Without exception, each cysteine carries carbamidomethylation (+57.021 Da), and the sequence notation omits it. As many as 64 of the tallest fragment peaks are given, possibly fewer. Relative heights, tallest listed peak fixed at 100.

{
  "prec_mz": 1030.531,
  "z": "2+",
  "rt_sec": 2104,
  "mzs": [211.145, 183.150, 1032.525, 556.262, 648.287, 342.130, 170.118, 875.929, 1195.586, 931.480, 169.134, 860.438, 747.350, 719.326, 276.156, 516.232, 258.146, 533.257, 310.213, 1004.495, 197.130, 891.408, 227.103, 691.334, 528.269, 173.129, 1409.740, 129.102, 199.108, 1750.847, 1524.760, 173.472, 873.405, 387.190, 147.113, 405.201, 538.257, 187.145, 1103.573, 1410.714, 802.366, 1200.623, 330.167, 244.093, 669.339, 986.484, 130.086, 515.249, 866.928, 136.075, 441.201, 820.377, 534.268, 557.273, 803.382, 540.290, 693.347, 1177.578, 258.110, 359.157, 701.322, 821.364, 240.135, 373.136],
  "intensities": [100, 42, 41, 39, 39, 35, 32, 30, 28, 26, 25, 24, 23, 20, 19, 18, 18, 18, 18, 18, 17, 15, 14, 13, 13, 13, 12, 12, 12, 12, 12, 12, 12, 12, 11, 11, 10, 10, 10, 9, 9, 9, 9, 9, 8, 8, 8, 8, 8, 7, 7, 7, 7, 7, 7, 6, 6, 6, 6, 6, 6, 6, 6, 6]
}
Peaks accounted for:
* 147.113 = y1 +K
* 276.156 = y2 +E
* 405.201 = y3 +E
* 533.257 = y4 +Q
* 648.287 = y5 +D
* 747.350 = y6 +V
* 860.438 = y7 +L
* 931.480 = y8 +A
* 1032.525 = y9 +T
* 1195.586 = y10 +Y
* 1409.740 = y11 +K[hydroxyisobutyryl]
* 1524.760 = y12 +D
* 1750.847 = y14 +PE
* 875.929 = y14++
* 211.145 = b2 +IP
* 310.213 = b3 +V
* 1200.623 = b10
* 129.102 = y1-H2O
* 130.086 = y1-NH3
* 258.146 = y2-H2O
* 387.190 = y3-H2O
* 515.249 = y4-H2O
* 516.232 = y4-NH3
* 1177.578 = y10-H2O
* 866.928 = y14-H2O++
* 183.150 = a2
* 169.134 = int. PV-CO
* 197.130 = int. PV
* 199.108 = int. PE-CO
* 227.103 = int. PE
* 244.093 = int. DQ
* 258.110 = int. QE
* 330.167 = int. DK[hydroxyisobutyryl]
* 342.130 = int. PED
* 373.136 = int. DQE
* 441.201 = int. VPED
* 538.257 = int. PVPED
* 556.262 = int. PEDK[hydroxyisobutyryl]
* 719.326 = int. PEDK[hydroxyisobutyryl]Y
* 820.377 = int. PEDK[hydroxyisobutyryl]YT
* 136.075 = imm. Y
Interpretation: IPVPEDK[hydroxyisobutyryl]YTALVDQEEK (probable, 90%)
Modifications: hydroxyisobutyrylation on K7
Formula: C92H146N20O33
Intensity explained: 77%
Protein match: ATP synthase peripheral stalk subunit d, mitochondrial (Atp5pd, Q9DCX2)
Location: 79-95
Taxon: Mus musculus
Precursor neutral mass: 2059.047 Da
Stretches of unproven order: I1-P2, P4-E5

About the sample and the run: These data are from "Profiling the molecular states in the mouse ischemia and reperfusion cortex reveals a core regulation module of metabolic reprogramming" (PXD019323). The sample was sourced from Mus musculus. The study examines how lactate accumulating during the ischemia stage of ischemic stroke affects brain injury through protein lysine lactylation. Label-free proteome and lactylproteome profiling compared mouse ischemic cortex from sham mice, mice after 6 h ischemia, and mice after 1.5 h ischemia plus 24 h reperfusion, with three replicates per group. Cleavage enzyme: trypsin. Peptides were fragmented with HCD and the spectra were recorded on Q Exactive Plus.